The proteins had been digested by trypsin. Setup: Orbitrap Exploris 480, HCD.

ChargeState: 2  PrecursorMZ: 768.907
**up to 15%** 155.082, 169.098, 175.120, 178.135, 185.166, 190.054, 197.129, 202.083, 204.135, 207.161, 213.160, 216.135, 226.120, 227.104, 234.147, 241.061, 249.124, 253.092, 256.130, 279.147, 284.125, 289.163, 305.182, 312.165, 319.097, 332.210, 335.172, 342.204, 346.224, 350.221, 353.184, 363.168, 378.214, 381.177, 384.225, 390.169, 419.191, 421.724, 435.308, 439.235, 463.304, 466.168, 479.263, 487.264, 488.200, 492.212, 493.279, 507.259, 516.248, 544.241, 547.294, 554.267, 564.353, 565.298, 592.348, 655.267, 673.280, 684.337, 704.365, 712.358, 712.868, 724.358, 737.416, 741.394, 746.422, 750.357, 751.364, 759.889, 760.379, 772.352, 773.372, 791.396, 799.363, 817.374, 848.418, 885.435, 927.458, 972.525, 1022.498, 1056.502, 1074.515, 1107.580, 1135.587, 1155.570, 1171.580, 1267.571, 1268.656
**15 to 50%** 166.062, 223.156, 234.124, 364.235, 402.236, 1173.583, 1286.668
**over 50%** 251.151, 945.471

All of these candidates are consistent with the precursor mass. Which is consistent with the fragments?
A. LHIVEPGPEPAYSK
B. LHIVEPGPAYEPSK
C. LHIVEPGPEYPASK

Best fit: C

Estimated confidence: 0.99
Interpreted peaks: y2 +SK = 234.147, y3 +A = 305.182, y4 +P = 402.236, y5 +Y = 565.298, y7 +PE = 791.396, y8 +G = 848.418, y9 +P = 945.471, y10 +E = 1074.515, y11 +V = 1173.583, y12 +I = 1286.668, b2 +LH = 251.151, b3 +I = 364.235, b4 +V = 463.304, b5 +E = 592.348, b7 +PG = 746.422, b9 +PE = 972.525, b10 +Y = 1135.587, y2-H2O = 216.135, y4-H2O = 384.225, y5-H2O = 547.294, y9-H2O = 927.458, y10-H2O = 1056.502, y11-H2O = 1155.570, y12-H2O = 1268.656, b3-H2O = 346.224, a2 = 223.156, a4 = 435.308, a5 = 564.353, a10 = 1107.580, int PG = 155.082, int PA = 169.098, int IV-CO = 185.166, int IV = 213.160, int EP = 227.104, int PAS = 256.130, int EPG = 284.125, int IVE = 342.204, int HIV = 350.221, int EPGP = 381.177, int PEY = 390.169, int YPAS = 419.191, int HIVE = 479.263, int PGPEY = 544.241